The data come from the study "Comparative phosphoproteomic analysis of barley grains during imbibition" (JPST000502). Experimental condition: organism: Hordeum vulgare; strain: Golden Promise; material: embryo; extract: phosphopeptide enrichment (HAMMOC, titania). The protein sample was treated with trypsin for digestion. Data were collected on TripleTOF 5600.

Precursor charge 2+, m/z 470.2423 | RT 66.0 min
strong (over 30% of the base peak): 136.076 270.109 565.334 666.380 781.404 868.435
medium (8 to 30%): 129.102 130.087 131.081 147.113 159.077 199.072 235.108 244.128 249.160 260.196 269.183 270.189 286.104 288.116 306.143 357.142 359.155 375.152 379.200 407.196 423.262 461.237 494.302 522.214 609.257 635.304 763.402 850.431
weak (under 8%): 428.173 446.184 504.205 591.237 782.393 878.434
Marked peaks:
147.113 y1
260.196 y2
423.262 y3
494.302 y4
565.334 y5
666.380 y6
781.404 y7
868.435 y8
159.077 b2
375.152 b4
446.184 b5
129.102 y1-H2O
130.087 y1-NH3
763.402 y7-H2O
850.431 y8-H2O
357.142 b4-H2O
428.173 b5-H2O
131.081 a2
461.237 p-H2O^2
235.108 int. AY
244.128 int. TAA
306.143 int. AAY
359.155 int. DTAA
136.076 immonium Y
Proposed peptide: ASDTAAYIK, very strong
Monoisotopic mass: 938.4709 Da
Explained intensity: 73%
Observed mass: 938.470 Da